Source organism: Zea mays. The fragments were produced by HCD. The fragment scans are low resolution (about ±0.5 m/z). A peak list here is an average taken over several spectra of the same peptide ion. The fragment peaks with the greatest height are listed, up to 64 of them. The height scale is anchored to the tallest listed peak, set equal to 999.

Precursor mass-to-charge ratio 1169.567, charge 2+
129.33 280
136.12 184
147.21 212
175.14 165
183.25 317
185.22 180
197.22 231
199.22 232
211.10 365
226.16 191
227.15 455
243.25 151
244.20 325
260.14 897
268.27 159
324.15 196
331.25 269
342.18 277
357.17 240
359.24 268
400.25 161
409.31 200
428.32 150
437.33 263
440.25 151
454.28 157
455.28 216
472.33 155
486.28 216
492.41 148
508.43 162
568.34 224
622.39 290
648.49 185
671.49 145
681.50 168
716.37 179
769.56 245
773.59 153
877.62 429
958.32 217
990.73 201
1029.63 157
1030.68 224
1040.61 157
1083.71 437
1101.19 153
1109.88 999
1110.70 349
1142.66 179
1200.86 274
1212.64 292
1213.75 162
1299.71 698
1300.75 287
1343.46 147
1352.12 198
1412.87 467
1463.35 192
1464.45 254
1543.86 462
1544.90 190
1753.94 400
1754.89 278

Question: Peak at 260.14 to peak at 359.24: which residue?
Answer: gap=99.10; residue=valine (V); residue mass=99.07

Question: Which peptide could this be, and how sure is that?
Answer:
#1 SGDVPEPIMLSEGQEFNFTIK | high

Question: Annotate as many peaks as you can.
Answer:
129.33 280 ?
136.12 184 ?
147.21 212 y1
175.14 165 ?
183.25 317 ?
185.22 180 ?
197.22 231 ?
199.22 232 ?
211.10 365 ?
226.16 191 ?
227.15 455 ?
243.25 151 y2-NH3
244.20 325 ?
260.14 897 b3
268.27 159 ?
324.15 196 ?
331.25 269 a4
342.18 277 b4-NH3
357.17 240 ?
359.24 268 b4
400.25 161 ?
409.31 200 ?
428.32 150 a5
437.33 263 ?
440.25 151 ?
454.28 157 ?
455.28 216 ?
472.33 155 ?
486.28 216 ?
492.41 148 ?
508.43 162 y4
568.34 224 b6-NH3
622.39 290 y5
648.49 185 ?
671.49 145 ?
681.50 168 ?
716.37 179 ?
769.56 245 y6
773.59 153 ?
877.62 429 y15²⁺
958.32 217 ?
990.73 201 y17²⁺
1029.63 157 ?
1030.68 224 ?
1040.61 157 ?
1083.71 437 y9
1101.19 153 ?
1109.88 999 ?
1110.70 349 ?
1142.66 179 ?
1200.86 274 ?
1212.64 292 y10
1213.75 162 y10 isotope
1299.71 698 y11
1300.75 287 y11 isotope
1343.46 147 ?
1352.12 198 ?
1412.87 467 y12
1463.35 192 ?
1464.45 254 ?
1543.86 462 y13
1544.90 190 y13 isotope
1753.94 400 y15
1754.89 278 y15 isotope

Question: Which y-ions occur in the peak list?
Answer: y1, y4, y5, y6, y9, y10, y11, y12, y13, y15 and y17.